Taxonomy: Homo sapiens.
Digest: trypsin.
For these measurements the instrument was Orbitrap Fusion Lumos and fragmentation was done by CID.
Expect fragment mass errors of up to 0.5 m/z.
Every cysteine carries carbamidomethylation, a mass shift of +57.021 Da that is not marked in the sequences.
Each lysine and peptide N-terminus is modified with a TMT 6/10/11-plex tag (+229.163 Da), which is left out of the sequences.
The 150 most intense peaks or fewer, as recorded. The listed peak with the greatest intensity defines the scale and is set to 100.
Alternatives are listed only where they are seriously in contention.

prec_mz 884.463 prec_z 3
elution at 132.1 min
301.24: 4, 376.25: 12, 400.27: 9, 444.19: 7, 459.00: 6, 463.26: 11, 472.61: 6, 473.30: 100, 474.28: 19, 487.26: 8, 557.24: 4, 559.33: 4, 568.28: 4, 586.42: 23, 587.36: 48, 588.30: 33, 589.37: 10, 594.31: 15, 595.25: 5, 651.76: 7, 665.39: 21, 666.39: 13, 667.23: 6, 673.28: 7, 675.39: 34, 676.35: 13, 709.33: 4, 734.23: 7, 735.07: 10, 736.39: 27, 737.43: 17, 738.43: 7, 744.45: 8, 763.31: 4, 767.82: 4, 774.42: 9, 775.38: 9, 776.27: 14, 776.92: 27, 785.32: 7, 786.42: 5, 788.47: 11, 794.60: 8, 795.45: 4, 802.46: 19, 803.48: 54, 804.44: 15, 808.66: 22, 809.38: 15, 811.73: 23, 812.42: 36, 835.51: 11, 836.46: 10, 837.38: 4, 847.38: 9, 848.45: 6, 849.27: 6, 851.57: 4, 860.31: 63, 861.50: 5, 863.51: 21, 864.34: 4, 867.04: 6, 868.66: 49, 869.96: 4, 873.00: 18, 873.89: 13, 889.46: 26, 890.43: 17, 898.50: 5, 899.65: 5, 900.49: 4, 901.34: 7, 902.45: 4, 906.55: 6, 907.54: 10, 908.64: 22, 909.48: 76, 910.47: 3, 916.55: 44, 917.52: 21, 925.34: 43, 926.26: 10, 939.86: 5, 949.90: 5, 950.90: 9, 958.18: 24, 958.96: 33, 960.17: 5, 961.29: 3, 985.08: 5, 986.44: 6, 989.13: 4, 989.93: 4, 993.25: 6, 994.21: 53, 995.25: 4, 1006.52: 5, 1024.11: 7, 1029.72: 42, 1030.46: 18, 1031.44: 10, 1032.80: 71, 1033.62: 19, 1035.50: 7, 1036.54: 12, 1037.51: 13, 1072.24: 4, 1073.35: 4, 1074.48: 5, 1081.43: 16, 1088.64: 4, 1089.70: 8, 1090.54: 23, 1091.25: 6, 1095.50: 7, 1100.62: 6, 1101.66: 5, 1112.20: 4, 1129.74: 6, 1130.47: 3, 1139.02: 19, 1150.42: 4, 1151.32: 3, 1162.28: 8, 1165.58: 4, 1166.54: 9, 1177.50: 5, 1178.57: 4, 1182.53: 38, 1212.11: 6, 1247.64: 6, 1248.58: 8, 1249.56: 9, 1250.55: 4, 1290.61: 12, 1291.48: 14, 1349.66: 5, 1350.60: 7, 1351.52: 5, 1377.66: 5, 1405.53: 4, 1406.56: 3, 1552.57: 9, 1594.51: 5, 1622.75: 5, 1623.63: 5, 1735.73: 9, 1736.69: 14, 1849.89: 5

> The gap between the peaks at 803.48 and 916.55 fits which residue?
Spacing 113.07 -> leucine or isoleucine (L/I), residue mass 113.08.

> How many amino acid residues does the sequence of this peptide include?
Length: 21 residues.

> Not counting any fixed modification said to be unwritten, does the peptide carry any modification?
No, none to report.

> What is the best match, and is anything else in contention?
  AVSVSTDPSGCNFAILQSDPK, 99%

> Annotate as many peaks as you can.
301.24 b(1), 376.25 y(1), 400.27 b(2), 473.30 y(2), 474.28 y(2) iso1, 487.26 b(3), 586.42 b(4), 675.39 y(4), 676.35 y(4) iso1, 774.42 b(6), 776.27 b(13)^2+, 803.48 y(5), 804.44 y(5) iso1, 868.66 b(15)^2+, 873.00 y(14)-H2O^2+, 889.46 b(7), 890.43 b(7) iso1, 898.50 y(6)-H2O, 916.55 y(6), 917.52 y(6) iso1, 925.34 b(16)^2+, 989.13 b(17)^2+, 989.93 y(16)^2+, 1029.72 y(7), 1032.80 b(18)^2+, 1100.62 y(8), 1139.02 b(20)^2+, 1247.64 y(9), 1290.61 b(11), 1622.75 b(14), 1623.63 b(14) iso1, 1735.73 b(15)